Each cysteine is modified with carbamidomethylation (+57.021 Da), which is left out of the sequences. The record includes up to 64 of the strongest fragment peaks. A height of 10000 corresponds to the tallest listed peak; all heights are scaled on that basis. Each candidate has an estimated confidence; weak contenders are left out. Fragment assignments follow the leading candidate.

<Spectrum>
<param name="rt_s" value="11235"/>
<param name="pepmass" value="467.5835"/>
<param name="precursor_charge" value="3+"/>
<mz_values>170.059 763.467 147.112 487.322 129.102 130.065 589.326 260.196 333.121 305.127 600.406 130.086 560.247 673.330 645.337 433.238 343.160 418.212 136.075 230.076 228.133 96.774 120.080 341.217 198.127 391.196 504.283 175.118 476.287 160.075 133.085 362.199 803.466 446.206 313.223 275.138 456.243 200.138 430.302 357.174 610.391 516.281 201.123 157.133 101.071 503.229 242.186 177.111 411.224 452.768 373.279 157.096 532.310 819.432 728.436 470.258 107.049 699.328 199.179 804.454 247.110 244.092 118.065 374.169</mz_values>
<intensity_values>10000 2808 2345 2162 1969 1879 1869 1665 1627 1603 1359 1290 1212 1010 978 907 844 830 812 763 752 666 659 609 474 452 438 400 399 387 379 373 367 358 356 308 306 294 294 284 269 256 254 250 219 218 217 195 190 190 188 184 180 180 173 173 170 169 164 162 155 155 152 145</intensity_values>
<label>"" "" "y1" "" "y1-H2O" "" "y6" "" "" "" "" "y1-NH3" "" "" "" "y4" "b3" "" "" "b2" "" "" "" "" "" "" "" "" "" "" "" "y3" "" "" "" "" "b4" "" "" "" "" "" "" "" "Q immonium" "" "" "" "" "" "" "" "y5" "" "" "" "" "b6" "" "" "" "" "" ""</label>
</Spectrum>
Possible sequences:
- DNLLQDIGVASQK, probability 99%
Modifications: none; Elemental formula: C59H101N17O22; Calculated monoisotopic mass: 1399.7307 Da; Precursor mass error: -1.5 ppm; Explained intensity: 22%; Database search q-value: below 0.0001; Order not shown by the fragments: D1-N2, Q5-D6, S11-Q12

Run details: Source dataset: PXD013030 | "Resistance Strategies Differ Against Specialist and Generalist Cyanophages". Digestion of the proteins employed trypsin. The instrument in this experiment was Q Exactive; ions were fragmented by HCD.